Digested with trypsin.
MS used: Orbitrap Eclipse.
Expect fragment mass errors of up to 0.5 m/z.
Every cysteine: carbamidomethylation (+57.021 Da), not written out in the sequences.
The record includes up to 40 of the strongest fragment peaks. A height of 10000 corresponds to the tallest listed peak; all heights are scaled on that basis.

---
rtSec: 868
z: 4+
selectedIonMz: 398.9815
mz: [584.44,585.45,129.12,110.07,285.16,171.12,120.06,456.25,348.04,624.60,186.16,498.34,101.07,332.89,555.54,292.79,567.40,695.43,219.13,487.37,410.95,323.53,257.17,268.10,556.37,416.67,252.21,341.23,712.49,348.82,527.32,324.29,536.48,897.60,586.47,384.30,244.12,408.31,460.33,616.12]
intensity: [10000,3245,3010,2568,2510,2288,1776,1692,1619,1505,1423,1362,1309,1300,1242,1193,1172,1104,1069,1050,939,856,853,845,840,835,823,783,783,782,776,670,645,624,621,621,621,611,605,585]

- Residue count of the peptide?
  Its length is 14 residues.

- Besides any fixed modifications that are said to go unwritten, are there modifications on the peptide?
  None.

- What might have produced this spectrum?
  VVFHNVGKQPSRPK, firm

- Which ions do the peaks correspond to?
  244.12 [y(2)+]; 487.37 [y(4)+]; 584.44 [y(5)+]; 292.79 [y(5)++]; 712.49 [y(6)+]; 897.60 [y(8)+]; 332.89 [y(9)+++]; 624.60 [y(11)++]; 416.67 [y(11)+++]; 129.12 [y(1)-H2O+]; 567.40 [y(5)-NH3+]; 695.43 [y(6)-NH3+]; 171.12 [a(2)+]; 110.07 [Imm-H]; 120.06 [Imm-F]; 585.45 [y(5)+ M+1]